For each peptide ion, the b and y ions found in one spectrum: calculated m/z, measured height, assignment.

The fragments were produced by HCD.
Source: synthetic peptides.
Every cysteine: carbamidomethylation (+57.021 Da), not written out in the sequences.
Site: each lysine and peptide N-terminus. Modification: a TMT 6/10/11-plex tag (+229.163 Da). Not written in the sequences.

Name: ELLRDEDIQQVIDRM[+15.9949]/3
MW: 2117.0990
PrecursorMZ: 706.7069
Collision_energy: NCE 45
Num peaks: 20
166.053 10 y1
322.154 6 y2
359.213 44 b1
371.245 5 b4++
428.758 21 b5++
472.297 46 b2
493.279 15 b6++
550.793 100 b7++
585.381 26 b3
607.335 16 b8++
649.334 2 y5
671.364 29 b9++
735.393 24 b10++
784.928 3 b11++
841.470 6 b12++
856.509 2 b5
898.983 3 b13++
1100.578 9 b7
1213.663 2 b8
1341.721 3 b9

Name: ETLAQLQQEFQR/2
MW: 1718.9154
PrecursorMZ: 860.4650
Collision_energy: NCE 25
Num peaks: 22
175.119 54 y1
303.178 12 y2
359.213 100 b1
450.246 59 y3
460.260 48 b2
573.345 72 b3
579.289 22 y4
644.382 68 b4
707.347 31 y5
772.440 76 b5
835.406 49 y6
885.524 72 b6
948.490 51 y7
1013.583 48 b7
1076.548 67 y8
1141.641 27 b8
1147.585 77 y9
1260.670 41 y10
1270.684 65 b9
1361.717 84 y11
1417.752 19 b10
1545.811 32 b11

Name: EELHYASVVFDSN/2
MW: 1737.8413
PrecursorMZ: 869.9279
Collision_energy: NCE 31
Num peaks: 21
133.061 7 y1
220.093 14 y2
335.120 5 y3
359.213 1 b1
482.188 9 y4
486.753 72 b6++
488.255 9 b2
530.269 100 b7++
579.803 31 b8++
581.257 7 y5
601.339 16 b3
629.337 43 b9++
702.872 9 b10++
738.398 31 b4
760.385 25 b11++
803.901 6 b12++
901.462 15 b5
972.499 11 b6
1059.531 6 b7
1158.599 6 b8
1257.668 6 b9

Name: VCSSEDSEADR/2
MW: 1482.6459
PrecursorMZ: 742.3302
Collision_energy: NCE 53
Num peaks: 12
175.119 100 y1
290.146 6 y2
329.239 30 b1
361.183 17 y3
489.269 18 b2
576.301 10 b3
577.258 22 y5
663.333 7 b4
692.285 3 y6
792.376 5 b5
907.403 9 b6
994.435 2 b7

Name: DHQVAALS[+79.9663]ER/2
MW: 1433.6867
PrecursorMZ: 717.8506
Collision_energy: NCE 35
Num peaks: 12
175.119 75 y1
304.162 33 y2
345.197 100 b1
390.714 18 b5++
426.232 18 b6++
482.256 34 b2
610.315 47 b3
709.383 40 b4
780.420 33 b5
851.457 25 b6
964.541 7 b7
1090.504 4 y9